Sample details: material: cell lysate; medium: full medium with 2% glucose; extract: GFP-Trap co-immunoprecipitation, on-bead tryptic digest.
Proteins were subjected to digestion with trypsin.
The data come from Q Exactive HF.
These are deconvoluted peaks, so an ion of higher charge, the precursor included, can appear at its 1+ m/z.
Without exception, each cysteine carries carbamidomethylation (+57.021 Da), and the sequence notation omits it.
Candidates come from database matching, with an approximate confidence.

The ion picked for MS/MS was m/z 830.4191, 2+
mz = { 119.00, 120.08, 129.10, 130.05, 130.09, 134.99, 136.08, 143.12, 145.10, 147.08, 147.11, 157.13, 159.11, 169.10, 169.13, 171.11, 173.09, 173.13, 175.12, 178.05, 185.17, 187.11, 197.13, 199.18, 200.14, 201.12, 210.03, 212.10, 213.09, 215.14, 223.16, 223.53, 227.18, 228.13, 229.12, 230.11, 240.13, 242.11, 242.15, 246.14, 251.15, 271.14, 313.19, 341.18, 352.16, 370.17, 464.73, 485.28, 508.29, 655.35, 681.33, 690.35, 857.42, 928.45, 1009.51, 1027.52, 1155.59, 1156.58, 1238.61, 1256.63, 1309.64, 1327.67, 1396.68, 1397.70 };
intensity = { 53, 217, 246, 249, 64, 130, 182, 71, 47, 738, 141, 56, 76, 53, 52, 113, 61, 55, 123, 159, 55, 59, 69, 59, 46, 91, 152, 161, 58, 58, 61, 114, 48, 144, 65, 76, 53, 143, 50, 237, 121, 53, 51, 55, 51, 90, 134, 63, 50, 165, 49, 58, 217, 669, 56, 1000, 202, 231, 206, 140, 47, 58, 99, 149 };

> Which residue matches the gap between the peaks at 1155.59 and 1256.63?
The observed gap, 101.04, agrees with the residue mass of threonine (T), 101.05.

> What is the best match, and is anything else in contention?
{"HLGSLFSDAVQTASVQ": 0.99}

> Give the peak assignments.
b10 1027.52, y1 147.08, b9 928.45, y1-NH3 130.05, y2 246.14, imm(F) 120.08, b8 857.42, b12-H2O 1238.61, b11 1155.59, b6 655.35, internal-QT-H2O 212.10, y2-H2O 228.13, b12 1256.63, b9(2+) 464.73, b2 251.15, internal-LG 171.11, b14-H2O 1396.68, internal-SL 201.12, internal-QT 230.11, internal-SV-CO 159.11, internal-LG-CO 143.12, y2-NH3 229.12, a2 223.16, internal-TA 173.09, internal-SV 187.11, b13 1327.67, b10-H2O 1009.51, internal-SL-CO 173.13, internal-SV-H2O 169.10, b5 508.29, internal-TA-CO 145.10

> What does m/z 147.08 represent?
m/z 147.08, ion y1, the last residue (Q), charge 1+.

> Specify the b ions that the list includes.
b2, b5, b6, b8, b9, b10, b11, b12 and b13.

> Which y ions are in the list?
y1 and y2.